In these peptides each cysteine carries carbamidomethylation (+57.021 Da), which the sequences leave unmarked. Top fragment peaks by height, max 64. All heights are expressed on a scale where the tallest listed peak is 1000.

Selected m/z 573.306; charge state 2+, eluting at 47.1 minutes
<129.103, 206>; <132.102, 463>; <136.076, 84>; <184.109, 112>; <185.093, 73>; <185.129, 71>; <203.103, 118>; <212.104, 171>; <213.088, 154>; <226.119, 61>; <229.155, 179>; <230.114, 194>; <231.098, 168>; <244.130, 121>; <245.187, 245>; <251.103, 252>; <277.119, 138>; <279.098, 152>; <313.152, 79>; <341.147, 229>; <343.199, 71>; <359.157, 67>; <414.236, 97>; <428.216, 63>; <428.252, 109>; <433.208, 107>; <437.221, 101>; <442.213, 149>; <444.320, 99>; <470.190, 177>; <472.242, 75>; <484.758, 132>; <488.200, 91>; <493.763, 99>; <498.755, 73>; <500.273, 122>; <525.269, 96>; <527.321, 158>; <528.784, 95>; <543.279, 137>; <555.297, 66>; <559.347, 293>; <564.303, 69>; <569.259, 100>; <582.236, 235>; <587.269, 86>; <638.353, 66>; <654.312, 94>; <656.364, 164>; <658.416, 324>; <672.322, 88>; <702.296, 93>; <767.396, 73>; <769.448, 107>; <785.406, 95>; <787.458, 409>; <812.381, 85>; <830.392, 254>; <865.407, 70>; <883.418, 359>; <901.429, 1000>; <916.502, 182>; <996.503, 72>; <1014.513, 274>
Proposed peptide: AGTEEVDKALL
Match confidence: 99%
Lower-ranked matches: -
Modifications: none; Chemical formula: C49H84N12O19; Calculated mass: 1144.5976 Da; Cleavages seen: 8 of 10; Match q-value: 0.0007; Organism: Homo sapiens; Residues whose order the peaks leave open: A1-T3
Peaks accounted for:
| m/z | ion |
|---|---|
| 132.102 | y1 |
| 245.187 | y2 |
| 444.320 | y4 |
| 559.347 | y5 |
| 658.416 | y6 |
| 787.458 | y7 |
| 916.502 | y8 |
| 230.114 | b3 |
| 359.157 | b4 |
| 488.200 | b5 |
| 587.269 | b6 |
| 702.296 | b7 |
| 830.392 | b8 |
| 901.429 | b9 |
| 1014.513 | b10 |
| 769.448 | y7-H2O |
| 500.273 | y9-H2O++ |
| 528.784 | y10-H2O++ |
| 212.104 | b3-H2O |
| 341.147 | b4-H2O |
| 470.190 | b5-H2O |
| 569.259 | b6-H2O |
| 812.381 | b8-H2O |
| 883.418 | b9-H2O |
| 442.213 | b9-H2O++ |
| 996.503 | b10-H2O |
| 498.755 | b10-H2O++ |
| 564.303 | parent-H2O++ |
| 185.129 | internal AL |
| 203.103 | internal TE-CO |
| 213.088 | internal TE-H2O |
| 231.098 | internal TE |
| 244.130 | internal DK |
| 343.199 | internal VDK |
| 414.236 | internal VDKA |
| 428.252 | internal DKAL |
| 472.242 | internal EVDK |

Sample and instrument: The biological source of the sample is Homo sapiens. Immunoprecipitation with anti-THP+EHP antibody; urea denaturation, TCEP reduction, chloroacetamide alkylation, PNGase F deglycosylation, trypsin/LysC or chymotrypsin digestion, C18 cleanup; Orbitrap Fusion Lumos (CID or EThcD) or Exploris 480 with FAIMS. Experimental condition: method: Orbitrap Fusion Lumos, chymotrypsin digest, EThcD. The proteins were cleaved with chymotrypsin. Fragmented using HCD.